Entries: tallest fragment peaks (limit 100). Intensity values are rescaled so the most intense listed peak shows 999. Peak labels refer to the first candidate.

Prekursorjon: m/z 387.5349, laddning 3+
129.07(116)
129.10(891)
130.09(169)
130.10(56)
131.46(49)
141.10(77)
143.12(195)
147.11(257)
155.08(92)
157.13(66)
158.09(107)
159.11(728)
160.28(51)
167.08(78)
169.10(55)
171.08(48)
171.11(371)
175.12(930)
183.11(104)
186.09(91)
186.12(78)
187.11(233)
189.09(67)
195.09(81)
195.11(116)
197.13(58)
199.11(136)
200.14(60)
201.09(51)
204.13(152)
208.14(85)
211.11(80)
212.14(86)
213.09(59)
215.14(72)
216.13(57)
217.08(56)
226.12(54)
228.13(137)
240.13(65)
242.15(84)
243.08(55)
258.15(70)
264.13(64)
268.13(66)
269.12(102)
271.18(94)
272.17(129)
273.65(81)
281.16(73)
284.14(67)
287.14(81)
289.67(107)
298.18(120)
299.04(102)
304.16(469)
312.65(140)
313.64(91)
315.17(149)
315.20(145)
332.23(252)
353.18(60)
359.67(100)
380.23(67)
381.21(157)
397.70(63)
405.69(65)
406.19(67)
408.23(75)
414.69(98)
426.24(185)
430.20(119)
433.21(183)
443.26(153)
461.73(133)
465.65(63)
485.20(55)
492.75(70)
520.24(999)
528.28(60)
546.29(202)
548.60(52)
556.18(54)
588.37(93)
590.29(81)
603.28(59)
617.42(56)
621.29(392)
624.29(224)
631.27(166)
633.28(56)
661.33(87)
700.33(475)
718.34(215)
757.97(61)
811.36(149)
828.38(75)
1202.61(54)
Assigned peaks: 158.09 is y1-17, 175.12 is y1, 199.11 is b2-17, 216.13 is b2, 287.14 is y2-17, 298.18 is b3-17, 304.16 is y2, 315.17 is internal SVQ, 315.20 is b3, 359.67 is y6^2+, 414.69 is y7-18^2+, 426.24 is b4-17, 433.21 is y3, 443.26 is b4, 520.24 is y4, 603.28 is y5-18, 621.29 is y5, 700.33 is y6-18, 718.34 is y6, 828.38 is y7-18
Likeliest peptide: KSVQPTSEER
P(correct): 99%
PTMs: none
Molecular formula: C47H81N15O19
Theoretical neutral mass: 1159.5833 Da
Mass error: -0.4 ppm
Intensity explained: 36%
Protein match: Septin-9 (SEPTIN9, Q9UHD8)
Residues: 326-335
Taxon: Homo sapiens
Measured neutral mass: 1159.583 Da

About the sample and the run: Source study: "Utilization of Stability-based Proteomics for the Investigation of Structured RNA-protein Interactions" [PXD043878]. Sampled organism(s): Homo sapiens. Recorded for this sample: strain: LNCaP; material: nuclear lysate. Digest: trypsin. Fragmentation: HCD; instrument: Orbitrap Exploris 480.